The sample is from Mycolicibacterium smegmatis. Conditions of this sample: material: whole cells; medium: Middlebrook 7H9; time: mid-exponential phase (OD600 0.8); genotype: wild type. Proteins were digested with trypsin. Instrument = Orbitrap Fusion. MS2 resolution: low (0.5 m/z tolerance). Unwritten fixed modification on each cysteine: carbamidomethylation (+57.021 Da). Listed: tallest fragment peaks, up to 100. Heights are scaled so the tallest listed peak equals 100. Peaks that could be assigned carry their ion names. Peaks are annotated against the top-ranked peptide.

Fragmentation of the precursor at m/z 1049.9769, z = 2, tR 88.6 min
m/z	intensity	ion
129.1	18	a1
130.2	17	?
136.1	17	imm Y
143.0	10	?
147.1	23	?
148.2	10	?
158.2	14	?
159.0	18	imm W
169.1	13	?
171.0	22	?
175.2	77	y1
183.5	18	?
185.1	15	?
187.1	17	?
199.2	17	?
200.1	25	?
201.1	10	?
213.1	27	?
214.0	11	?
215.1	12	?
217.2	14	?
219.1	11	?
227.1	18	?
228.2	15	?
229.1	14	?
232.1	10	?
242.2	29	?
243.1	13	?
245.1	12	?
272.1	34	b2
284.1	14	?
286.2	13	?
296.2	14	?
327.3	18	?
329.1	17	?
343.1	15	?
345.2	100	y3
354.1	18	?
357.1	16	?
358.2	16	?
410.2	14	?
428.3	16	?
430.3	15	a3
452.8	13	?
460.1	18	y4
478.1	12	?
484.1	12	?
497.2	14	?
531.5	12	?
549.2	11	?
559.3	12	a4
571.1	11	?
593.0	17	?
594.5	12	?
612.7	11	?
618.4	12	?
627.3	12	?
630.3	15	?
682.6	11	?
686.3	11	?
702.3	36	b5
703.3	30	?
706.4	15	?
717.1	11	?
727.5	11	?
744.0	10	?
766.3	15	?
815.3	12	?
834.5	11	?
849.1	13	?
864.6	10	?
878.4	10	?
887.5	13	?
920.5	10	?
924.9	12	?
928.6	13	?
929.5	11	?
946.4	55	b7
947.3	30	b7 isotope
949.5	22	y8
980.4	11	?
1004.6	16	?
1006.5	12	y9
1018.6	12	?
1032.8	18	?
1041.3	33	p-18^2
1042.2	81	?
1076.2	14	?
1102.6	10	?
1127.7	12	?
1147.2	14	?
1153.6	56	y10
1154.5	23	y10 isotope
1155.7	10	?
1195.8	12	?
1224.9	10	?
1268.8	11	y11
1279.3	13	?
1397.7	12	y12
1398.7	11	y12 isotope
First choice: RDWEDEDFGQVVYDAVR (high)
Calculated mass: 2097.9392 Da; Error: +0.0 ppm; Cleavages seen: 9 of 16; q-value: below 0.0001; Protein match: Glucose-6-phosphate 1-dehydrogenase (zwf, I7G198); Organism: Mycolicibacterium smegmatis; Precursor neutral mass: 2097.939 Da